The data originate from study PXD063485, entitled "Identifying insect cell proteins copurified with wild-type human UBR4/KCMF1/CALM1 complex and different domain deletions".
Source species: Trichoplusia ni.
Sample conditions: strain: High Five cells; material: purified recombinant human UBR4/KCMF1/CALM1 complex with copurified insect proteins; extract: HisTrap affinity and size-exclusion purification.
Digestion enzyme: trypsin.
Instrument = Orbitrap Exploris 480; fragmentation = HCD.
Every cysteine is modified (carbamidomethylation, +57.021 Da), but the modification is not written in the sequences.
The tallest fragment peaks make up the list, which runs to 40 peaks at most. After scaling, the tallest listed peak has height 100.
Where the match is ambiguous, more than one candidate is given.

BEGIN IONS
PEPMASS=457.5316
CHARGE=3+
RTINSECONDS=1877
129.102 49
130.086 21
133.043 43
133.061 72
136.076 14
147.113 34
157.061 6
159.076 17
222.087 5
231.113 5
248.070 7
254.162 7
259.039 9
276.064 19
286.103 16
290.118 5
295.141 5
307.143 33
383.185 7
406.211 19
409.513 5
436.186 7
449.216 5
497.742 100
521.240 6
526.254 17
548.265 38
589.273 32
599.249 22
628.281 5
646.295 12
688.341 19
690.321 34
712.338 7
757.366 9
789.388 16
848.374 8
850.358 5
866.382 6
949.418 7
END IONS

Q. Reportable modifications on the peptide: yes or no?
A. The answer is no.

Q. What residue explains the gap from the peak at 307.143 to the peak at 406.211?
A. They sit 99.068 apart, and that matches valine (V) (residue mass 99.068).

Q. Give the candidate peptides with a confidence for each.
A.
#1 DCTPRYGDVCK | 0.99

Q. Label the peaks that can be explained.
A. 147.11 is y1, 307.14 is y2, 406.21 is y3, 521.24 is y4, 449.22 is y7²⁺, 497.74 is y8²⁺, 548.27 is y9²⁺, 628.28 is y10²⁺, 276.06 is b2, 850.36 is b7, 129.10 is y1-H2O, 130.09 is y1-NH3, 290.12 is y2-NH3, 248.07 is a2, 254.16 is PR internal, 589.27 is PRYGD internal, 688.34 is PRYGDV internal, 133.04 is imm(C(cam)), 136.08 is imm(Y)

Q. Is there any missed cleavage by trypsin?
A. Uncut after R5; total 1.

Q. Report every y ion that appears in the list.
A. y1, y2, y3, y4, y7, y8, y9 and y10.

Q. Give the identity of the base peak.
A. The peak at m/z 497.742 belongs to y8²⁺, i.e. the last 8 residues (PRYGDVCK), charge 2+.

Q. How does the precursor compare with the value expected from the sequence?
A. Computed m/z 457.5324, giving -1.8 ppm error.